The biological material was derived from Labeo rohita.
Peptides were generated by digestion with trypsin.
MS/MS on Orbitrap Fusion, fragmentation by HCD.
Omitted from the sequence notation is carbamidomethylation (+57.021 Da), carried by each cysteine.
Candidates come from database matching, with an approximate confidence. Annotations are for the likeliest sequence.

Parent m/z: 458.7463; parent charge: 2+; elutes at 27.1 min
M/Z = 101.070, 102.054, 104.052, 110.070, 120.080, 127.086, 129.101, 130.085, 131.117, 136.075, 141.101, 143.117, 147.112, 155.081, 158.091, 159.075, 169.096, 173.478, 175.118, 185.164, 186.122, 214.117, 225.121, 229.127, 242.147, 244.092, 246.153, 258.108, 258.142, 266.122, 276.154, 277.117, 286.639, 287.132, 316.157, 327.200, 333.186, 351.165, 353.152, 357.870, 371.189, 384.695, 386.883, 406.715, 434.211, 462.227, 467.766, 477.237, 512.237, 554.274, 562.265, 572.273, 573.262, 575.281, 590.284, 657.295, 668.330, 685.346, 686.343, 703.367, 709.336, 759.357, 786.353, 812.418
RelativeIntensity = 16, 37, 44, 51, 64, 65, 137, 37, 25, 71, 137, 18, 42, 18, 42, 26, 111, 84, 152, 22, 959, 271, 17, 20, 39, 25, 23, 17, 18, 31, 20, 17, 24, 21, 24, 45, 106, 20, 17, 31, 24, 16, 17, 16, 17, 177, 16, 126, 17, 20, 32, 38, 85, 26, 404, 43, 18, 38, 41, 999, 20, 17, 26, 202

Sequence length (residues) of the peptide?
Its length is 8 residues.

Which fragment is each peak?
y1 = 175.12, y2 = 246.15, y3 = 333.19, y4 = 462.23, y5 = 590.28, y6 = 703.37, b2 = 214.12, b3 = 327.20, y1-NH3 = 158.09, y2-NH3 = 229.13, y3-NH3 = 316.16, y5-H2O = 572.27, y5-NH3 = 573.26, y5-H2O^2 = 286.64, y5-NH3^2 = 287.13, y6-NH3 = 686.34, a2 = 186.12, internal SA = 159.08, internal LQ = 242.15, internal QE = 258.11, internal LQE = 371.19, imm. Q = 101.07, imm. E = 102.05

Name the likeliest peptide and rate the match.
{"NVLQESAR": "99%"}

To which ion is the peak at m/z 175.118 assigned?
m/z 175.118: y1, the last residue (R), charge 1+.

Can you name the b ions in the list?
b2 and b3.